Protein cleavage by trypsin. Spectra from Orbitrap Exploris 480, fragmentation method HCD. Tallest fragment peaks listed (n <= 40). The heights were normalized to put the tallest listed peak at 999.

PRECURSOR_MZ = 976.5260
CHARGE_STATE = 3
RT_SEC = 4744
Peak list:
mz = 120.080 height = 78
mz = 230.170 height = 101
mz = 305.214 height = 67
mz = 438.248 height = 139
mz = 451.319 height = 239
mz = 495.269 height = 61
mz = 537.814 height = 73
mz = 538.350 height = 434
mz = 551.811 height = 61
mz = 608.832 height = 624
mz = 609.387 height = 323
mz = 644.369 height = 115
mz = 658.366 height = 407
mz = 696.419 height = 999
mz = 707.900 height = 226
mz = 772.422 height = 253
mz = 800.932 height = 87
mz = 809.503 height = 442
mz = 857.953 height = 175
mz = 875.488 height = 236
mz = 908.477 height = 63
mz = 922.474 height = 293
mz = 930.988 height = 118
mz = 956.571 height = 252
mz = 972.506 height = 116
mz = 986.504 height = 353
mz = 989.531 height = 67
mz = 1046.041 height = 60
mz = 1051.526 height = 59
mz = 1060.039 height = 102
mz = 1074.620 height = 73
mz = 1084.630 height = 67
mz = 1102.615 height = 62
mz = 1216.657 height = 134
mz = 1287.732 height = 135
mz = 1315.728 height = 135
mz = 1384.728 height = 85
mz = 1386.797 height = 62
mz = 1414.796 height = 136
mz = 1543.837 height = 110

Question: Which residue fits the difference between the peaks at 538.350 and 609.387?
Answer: The spacing of 71.037 matches alanine (A), whose residue mass is 71.037.

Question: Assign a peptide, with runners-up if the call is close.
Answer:
  [TMTpro]-RLGEDNINVVEGNEQFISASK[TMTpro], probability 0.99

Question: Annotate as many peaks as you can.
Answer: 451.319 y1 | 538.350 y2 | 609.387 y3 | 696.419 y4 | 809.503 y5 | 956.571 y6 | 1084.630 y7 | 1384.728 y10 | 875.488 b5 | 438.248 b5 2+ | 989.531 b6 | 495.269 b6 2+ | 1102.615 b7 | 551.811 b7 2+ | 1216.657 b8 | 608.832 b8 2+ | 1315.728 b9 | 658.366 b9 2+ | 1414.796 b10 | 707.900 b10 2+ | 1543.837 b11 | 772.422 b11 2+ | 800.932 b12 2+ | 857.953 b13 2+ | 922.474 b14 2+ | 986.504 b15 2+ | 1060.039 b16 2+ | 972.506 b6-NH3 | 1051.526 b16-NH3 2+ | 1074.620 a7 | 1287.732 a9 | 1386.797 a10 | 120.080 immonium F | 305.214 cleaved tag

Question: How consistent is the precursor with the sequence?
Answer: The error is -2.9 ppm, given a calculated m/z of 976.5288.

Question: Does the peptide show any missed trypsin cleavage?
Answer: Number missed: 1, directly after R1.

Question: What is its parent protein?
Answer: Serine protease 1 (PRSS1, P00760, Bos taurus), residues 72 to 92.